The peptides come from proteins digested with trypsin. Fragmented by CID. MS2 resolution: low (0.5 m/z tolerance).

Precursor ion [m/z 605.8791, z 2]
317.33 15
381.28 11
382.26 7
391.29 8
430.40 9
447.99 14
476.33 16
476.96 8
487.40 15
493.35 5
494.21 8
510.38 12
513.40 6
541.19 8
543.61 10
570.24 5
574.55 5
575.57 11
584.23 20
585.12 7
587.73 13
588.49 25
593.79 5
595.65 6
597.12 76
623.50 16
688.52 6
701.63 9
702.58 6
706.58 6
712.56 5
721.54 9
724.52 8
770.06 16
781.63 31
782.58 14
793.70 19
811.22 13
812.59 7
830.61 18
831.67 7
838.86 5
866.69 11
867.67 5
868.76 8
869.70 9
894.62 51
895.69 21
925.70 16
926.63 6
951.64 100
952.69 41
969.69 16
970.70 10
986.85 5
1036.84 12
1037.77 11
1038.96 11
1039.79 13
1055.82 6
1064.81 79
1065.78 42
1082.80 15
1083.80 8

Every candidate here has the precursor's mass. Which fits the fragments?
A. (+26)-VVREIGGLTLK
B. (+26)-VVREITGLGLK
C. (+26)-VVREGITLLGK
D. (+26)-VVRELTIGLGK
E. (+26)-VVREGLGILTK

B - (+26)-VVREITGLGLK. b and y ions that find a matching peak: 12 for A, 20 for B, 14 for C, 15 for D and 8 for E.

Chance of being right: 85%
Peak annotations: b9 951.64 | b10 1064.81 | precursor-18(2+) 597.12 | b8 894.62 | b10 iso1 1065.78 | b9 iso1 952.69 | b7 781.63 | y6 588.49 | b8 iso1 895.69 | y8 830.61 | b5 623.50 | y9-17 969.69 | y3 317.33 | y5 487.40 | b7 iso1 782.58 | b8(2+) 447.99 | b4 510.38 | a8 866.69 | b3 381.28 | y10(2+) 543.61 | y9-17 iso1 970.70 | y7 701.63 | y4 430.40 | b6 724.52 | y8-18 812.59 | y8 iso1 831.67 | b6-18 706.58 | b4-17 493.35 | y9 986.85